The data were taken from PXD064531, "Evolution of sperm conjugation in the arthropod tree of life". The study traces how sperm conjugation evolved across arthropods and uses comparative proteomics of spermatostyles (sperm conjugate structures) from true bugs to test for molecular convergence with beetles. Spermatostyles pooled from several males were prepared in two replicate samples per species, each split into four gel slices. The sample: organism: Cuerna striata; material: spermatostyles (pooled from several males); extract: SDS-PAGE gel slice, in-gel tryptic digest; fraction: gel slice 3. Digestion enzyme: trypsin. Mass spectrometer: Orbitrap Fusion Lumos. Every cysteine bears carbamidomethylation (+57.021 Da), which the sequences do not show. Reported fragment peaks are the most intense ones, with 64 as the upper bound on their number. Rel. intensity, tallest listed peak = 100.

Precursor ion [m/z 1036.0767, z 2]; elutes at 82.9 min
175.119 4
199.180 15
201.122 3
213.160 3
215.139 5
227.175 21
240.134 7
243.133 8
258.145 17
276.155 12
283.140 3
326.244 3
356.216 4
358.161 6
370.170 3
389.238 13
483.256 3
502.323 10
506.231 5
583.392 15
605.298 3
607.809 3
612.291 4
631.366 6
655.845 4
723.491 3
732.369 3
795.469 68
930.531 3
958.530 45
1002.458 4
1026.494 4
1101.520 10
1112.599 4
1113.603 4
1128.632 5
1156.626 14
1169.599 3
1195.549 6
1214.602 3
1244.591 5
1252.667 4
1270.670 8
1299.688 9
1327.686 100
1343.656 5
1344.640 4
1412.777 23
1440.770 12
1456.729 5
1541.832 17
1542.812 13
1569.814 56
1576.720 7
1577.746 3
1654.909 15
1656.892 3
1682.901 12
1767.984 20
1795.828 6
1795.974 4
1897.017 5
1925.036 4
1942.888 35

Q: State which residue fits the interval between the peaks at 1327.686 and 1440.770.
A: The spacing of 113.084 matches leucine or isoleucine (L/I), whose residue mass is 113.084.

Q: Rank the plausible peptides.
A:
1) ILVTRPDYPTNGIELLEK, 99%

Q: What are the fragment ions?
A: a2 = 199.180 | int(VT) = 201.122 | int(LV) = 213.160 | int(IE-CO) = 215.139 | b2 = 227.175 | int(IE) = 243.133 | y2-H2O = 258.145 | y2 = 276.155 | b3 = 326.244 | int(IEL) = 356.216 | int(PTNG) = 370.170 | y3 = 389.238 | int(PTNGI) = 483.256 | y4 = 502.323 | b5 = 583.392 | int(PTNGIE) = 612.291 | y5 = 631.366 | b12-NH3++ = 655.845 | b7 = 795.469 | a8 = 930.531 | b8 = 958.530 | y10 = 1113.603 | a10 = 1128.632 | b10 = 1156.626 | b11-H2O = 1252.667 | b11 = 1270.670 | b12 = 1327.686 | a13 = 1412.777 | b13 = 1440.770 | a14 = 1541.832 | b14 = 1569.814 | a15 = 1654.909 | b15 = 1682.901 | a16 = 1767.984 | b16 = 1795.974 | b17 = 1925.036

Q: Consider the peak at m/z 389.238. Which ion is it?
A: That's y3 at m/z 389.238, in other words the last 3 residues (LEK), charge 1+.